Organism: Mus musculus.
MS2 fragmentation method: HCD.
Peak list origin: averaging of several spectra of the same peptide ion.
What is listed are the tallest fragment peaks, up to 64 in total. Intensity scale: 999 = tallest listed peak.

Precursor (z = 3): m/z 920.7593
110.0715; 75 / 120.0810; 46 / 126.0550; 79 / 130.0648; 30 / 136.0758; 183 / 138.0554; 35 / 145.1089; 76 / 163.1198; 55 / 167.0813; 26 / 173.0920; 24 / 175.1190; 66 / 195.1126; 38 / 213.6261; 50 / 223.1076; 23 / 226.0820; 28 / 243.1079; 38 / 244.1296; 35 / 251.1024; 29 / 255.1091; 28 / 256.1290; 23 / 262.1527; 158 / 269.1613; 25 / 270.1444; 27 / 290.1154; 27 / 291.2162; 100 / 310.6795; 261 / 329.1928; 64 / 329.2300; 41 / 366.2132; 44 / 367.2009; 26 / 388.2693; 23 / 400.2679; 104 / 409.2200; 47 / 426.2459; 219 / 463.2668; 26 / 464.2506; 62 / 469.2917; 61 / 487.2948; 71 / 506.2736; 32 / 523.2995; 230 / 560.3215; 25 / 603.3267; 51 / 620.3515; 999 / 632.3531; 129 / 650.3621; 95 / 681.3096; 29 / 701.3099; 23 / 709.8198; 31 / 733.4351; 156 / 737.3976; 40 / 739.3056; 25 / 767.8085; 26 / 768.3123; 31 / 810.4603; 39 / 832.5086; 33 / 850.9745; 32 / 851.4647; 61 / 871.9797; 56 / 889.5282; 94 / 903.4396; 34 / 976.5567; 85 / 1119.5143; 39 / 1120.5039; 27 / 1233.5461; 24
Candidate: [iTRAQ4plex]-LAASYSS[Phospho]DSENQGSYSGVIPPPPGR (confidence 50%) or [iTRAQ4plex]-LAASYSSDS[Phospho]ENQGSYSGVIPPPPGR (confidence 30%) or [iTRAQ4plex]-LAASYSSDSENQGS[Phospho]YSGVIPPPPGR (confidence 10%)
Positional isomers that this scan does not fully resolve.
Protein: RalBP1-associated Eps domain-containing protein 1 (Reps1, O54916)
Annotation (best match): 620.3515 y(6), 310.6795 y(6)^2, 523.2995 y(5), 426.2459 y(4), 136.0758 Imm-Y, 262.1527 y(5)^2, 733.4351 y(7), 632.3531 b(5)-18, 400.2679 b(3), 650.3621 b(5), 889.5282 y(9), 976.5567 y(10), 145.1089 tag ion, 487.2948 b(4), 175.1190 y(1), 329.1928 y(3), 469.2917 b(4)-18, 603.3267 y(6)-17, 213.6261 y(4)^2, 409.2200 y(4)-17, 329.2300 b(2), 737.3976 b(6), 195.1126 int. PP, 243.1079 int. NQ, 244.1296 int. SGV, 832.5086 y(8), 506.2736 y(5)-17, 251.1024 int. SY, 223.1076 int. SY-28